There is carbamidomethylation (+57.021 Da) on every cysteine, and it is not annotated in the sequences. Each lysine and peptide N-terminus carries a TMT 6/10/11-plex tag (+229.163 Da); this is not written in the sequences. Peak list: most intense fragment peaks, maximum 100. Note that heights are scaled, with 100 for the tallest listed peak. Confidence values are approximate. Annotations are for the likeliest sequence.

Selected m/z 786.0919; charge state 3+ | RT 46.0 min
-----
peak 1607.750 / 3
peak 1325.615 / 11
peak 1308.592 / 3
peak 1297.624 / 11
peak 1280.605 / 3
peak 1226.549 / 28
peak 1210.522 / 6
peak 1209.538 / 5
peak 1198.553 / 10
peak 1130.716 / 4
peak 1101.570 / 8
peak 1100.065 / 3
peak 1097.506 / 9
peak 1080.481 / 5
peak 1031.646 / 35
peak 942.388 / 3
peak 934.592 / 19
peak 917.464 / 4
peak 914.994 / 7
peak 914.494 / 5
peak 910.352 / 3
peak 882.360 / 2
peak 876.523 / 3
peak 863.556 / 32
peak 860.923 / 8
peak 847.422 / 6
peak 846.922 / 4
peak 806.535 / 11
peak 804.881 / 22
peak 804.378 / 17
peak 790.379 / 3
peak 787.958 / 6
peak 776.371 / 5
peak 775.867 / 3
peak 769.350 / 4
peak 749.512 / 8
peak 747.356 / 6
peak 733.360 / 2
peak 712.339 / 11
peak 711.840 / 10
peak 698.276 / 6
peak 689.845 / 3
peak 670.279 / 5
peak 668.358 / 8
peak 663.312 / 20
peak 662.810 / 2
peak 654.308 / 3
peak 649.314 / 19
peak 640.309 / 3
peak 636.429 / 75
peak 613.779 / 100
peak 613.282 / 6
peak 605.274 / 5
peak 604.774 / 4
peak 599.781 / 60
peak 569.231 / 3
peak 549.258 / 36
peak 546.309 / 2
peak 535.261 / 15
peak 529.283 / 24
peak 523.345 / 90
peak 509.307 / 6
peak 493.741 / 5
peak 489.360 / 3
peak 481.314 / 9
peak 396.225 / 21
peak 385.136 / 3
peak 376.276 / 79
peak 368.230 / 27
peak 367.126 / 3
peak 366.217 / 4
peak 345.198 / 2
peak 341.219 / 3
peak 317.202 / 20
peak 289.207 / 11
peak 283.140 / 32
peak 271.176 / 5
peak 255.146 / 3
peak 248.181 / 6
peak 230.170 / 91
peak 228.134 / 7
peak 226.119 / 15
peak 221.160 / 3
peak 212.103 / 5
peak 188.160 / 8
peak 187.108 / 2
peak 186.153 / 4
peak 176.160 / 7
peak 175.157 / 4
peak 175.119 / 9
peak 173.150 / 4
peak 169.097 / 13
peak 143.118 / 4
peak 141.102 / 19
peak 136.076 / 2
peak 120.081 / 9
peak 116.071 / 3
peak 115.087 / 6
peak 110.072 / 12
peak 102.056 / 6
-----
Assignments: 376.276 (y1 +K); 523.345 (y2 +F); 636.429 (y3 +L); 749.512 (y4 +I); 806.535 (y5 +G); 863.556 (y6 +G); 934.592 (y7 +A); 1031.646 (y8 +P); 1130.716 (y9 +V); 914.494 (y15^2); 317.202 (b1 +S); 529.283 (b3 +PD); 493.741 (b7^2); 1097.506 (b8 +E[-18.0106]); 549.258 (b8^2); 1226.549 (b9 +E); 613.779 (b9^2); 1325.615 (b10 +V); 663.312 (b10^2); 711.840 (b11^2 +P); 747.356 (b12^2 +A); 775.867 (b13^2 +G); 1607.750 (b14 +G); 804.378 (b14^2); 860.923 (b15^2 +I); 917.464 (b16^2 +L); 668.358 (b4-17); 1080.481 (b8-17); 604.774 (b9-18^2); 1308.592 (b10-17); 654.308 (b10-18^2); 289.207 (a1); 1198.553 (a9); 1297.624 (a10); 141.102 (PA-28 internal); 169.097 (PA internal); 226.119 (PAG internal); 228.134 (GGI internal); 283.140 (PAGG internal); 341.219 (GGIL internal); 396.225 (PAGGI internal); 509.307 (PAGGIL internal); 670.279 (PDREDG internal); 102.056 (immonium E); 120.081 (immonium F); 230.170 (whole tag); 605.274 (b9-18^2 iso1); 712.339 (b11^2 iso1); 776.371 (b13^2 iso1); 804.881 (b14^2 iso1); 914.994 (y15^2 iso1)
Potential peptides:
1) SPDREDGE[-18.0106]EVPAGGILFK - weak
2) SPDRED[-18.0106]GEEVPAGGILFK - very weak
The fragments leave the site open.
Organism: Mus musculus; Measured neutral mass: 2355.254 Da

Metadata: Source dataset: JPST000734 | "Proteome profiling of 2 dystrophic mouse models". Organism of origin: Mus musculus. Experimental condition: strain: C57BL/6 background; material: tibialis anterior muscle; health: mixed: healthy and Duchenne muscular dystrophy models; multiplexed genotypes: wild type, mdx, mdx52 (3 mice each); fraction: IEF fraction 27. Proteins were subjected to digestion with trypsin. Spectra from Q Exactive, fragmentation method HCD.